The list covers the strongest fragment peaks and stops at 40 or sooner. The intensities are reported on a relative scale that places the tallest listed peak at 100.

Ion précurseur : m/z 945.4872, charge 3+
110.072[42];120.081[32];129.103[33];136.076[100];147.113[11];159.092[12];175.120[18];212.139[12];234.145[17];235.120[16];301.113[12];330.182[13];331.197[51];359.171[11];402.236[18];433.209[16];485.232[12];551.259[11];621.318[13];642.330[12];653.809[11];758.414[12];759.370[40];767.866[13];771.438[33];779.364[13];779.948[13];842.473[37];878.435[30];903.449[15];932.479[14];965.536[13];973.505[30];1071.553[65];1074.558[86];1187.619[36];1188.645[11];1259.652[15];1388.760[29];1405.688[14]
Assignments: none
Matches: unknown

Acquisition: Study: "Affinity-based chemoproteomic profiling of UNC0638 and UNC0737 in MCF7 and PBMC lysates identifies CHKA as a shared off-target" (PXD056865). Organism of origin: Homo sapiens. Conditions of this sample: strain: MCF7; material: whole cell lysate; extract: affinity pull-down on immobilised UNC0965 (biotinylated UNC0638). The sample was digested using trypsin. Mass spectrometer: Q Exactive. Fragments with a clear isotope pattern were recalculated as singly charged ions.